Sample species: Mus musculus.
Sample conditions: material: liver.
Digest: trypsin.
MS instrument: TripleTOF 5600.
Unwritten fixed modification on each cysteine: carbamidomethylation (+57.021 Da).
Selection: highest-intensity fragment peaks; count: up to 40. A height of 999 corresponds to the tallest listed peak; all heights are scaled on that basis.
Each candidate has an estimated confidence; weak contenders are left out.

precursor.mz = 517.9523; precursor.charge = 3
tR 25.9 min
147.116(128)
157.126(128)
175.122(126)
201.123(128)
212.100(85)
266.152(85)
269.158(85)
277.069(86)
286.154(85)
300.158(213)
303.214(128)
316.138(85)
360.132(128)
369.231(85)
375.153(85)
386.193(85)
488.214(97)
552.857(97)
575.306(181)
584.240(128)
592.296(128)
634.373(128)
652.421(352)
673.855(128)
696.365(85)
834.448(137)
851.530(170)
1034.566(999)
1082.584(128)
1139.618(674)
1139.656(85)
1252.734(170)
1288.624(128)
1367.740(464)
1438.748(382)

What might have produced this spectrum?
1) LADIGACAQIVHKR | 99%

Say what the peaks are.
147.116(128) ?
157.126(128) ?
175.122(126) y_1
201.123(128) ?
212.100(85) ?
266.152(85) ?
269.158(85) ?
277.069(86) ?
286.154(85) ?
300.158(213) b_3
303.214(128) y_2
316.138(85) ?
360.132(128) ?
369.231(85) ?
375.153(85) ?
386.193(85) ?
488.214(97) ?
552.857(97) ?
575.306(181) ?
584.240(128) ?
592.296(128) ?
634.373(128) ?
652.421(352) y_5
673.855(128) ?
696.365(85) ?
834.448(137) ?
851.530(170) y_7
1034.566(999) ?
1082.584(128) y_9
1139.618(674) y_10
1139.656(85) ?
1252.734(170) ?
1288.624(128) ?
1367.740(464) y_12
1438.748(382) y_13

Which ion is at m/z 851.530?
At m/z 851.530: y_7, corresponding to the last 7 residues (AQIVHKR), charge 1+.

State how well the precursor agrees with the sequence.
The m/z calculates to 517.9523, so the error is 0.0 ppm.

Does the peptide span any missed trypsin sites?
Missed sites: 1, after K13.